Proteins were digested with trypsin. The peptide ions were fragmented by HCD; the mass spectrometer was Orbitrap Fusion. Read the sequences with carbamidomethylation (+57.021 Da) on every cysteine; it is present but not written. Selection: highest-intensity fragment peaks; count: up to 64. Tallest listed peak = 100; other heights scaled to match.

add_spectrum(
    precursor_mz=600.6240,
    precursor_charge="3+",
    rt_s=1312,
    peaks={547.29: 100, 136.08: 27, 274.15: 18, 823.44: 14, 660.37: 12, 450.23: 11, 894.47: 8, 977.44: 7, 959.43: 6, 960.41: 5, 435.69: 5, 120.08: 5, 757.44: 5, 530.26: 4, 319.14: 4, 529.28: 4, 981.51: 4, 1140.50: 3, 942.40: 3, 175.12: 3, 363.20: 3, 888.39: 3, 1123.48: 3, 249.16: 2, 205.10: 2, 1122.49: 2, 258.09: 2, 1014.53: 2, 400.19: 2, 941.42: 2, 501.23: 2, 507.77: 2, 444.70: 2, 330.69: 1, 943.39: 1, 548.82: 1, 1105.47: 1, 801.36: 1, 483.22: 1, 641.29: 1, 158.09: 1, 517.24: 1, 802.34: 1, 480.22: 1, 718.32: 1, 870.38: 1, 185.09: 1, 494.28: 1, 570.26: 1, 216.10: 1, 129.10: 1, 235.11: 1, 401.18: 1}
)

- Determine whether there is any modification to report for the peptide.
  None.

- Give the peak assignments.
  120.08 (imm F); 136.08 (imm Y); 158.09 (y(1)-NH3+); 175.12 (y(1)+); 185.09 (internal-PS); 205.10 (b(2)+); 216.10 (internal-NT); 235.11 (internal-AY); 274.15 (y(5)++); 319.14 (b(3)+); 330.69 (y(6)++); 363.20 (y(3)+); 400.19 (internal-NPTS); 450.23 (y(4)+); 501.23 (internal-PTSNT); 517.24 (b(5)+); 529.28 (y(5)-H2O+); 530.26 (y(5)-NH3+); 547.29 (y(5)+); 660.37 (y(6)+); 718.32 (b(7)+); 801.36 (b(8)-H2O+); 802.34 (b(8)-NH3+); 823.44 (y(7)+); 888.39 (b(9)-H2O+); 894.47 (y(8)+); 959.43 (b(10)-H2O+); 960.41 (b(10)-NH3+); 977.44 (b(10)+); 981.51 (y(9)+); 1122.49 (b(11)-H2O+); 1123.48 (b(11)-NH3+); 1140.50 (b(11)+)

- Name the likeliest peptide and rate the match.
  FGNPTSNTSAYLPSSTR
Estimated probability: 99%

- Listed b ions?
  b2, b3, b5, b7, b10 and b11.

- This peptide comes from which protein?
  S-layer protein (KsCSTR_09970, A0A6G7GLF5, Kuenenia stuttgartiensis), residues 402 to 418.

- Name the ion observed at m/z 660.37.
  m/z 660.37: y(6)+, the last 6 residues (LPSSTR), charge 1+.

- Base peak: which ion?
  m/z 547.29 is labelled y(5)+, which refers to the last 5 residues (PSSTR), charge 1+.